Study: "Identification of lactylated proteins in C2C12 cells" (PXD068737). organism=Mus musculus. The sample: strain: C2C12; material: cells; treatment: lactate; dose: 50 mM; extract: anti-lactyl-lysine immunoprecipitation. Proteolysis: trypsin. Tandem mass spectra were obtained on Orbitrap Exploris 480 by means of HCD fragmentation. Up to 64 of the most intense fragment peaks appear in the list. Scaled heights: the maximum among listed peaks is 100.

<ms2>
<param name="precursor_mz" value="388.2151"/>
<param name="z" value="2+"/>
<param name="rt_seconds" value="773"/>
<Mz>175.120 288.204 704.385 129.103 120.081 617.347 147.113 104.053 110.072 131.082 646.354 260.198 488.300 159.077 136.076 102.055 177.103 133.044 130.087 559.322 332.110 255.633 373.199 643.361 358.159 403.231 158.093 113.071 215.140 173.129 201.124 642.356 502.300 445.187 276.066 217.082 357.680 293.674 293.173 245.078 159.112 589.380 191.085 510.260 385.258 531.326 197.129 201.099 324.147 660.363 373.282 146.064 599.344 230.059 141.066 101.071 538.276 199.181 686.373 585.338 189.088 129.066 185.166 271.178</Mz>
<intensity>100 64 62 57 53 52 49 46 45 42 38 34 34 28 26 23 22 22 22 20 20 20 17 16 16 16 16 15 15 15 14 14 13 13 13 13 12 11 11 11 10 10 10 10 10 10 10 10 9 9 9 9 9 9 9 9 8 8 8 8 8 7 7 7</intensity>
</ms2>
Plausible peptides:
* ASEDIIK (99%)
Formula: C33H58N8O13; Explained intensity: 33%; Neutral mass: 774.416 Da
Ions assigned:
mz,ion
102.055,immonium E
129.103,y(1)-H2O
130.087,y(1)-NH3
131.082,a(2)
141.066,b(2)-H2O
147.113,y(1)
159.077,b(2)
260.198,y(2)
332.110,int SED
358.159,int EDI
373.282,y(3)
599.344,y(5)-H2O
617.347,y(5)
686.373,y(6)-H2O
704.385,y(6)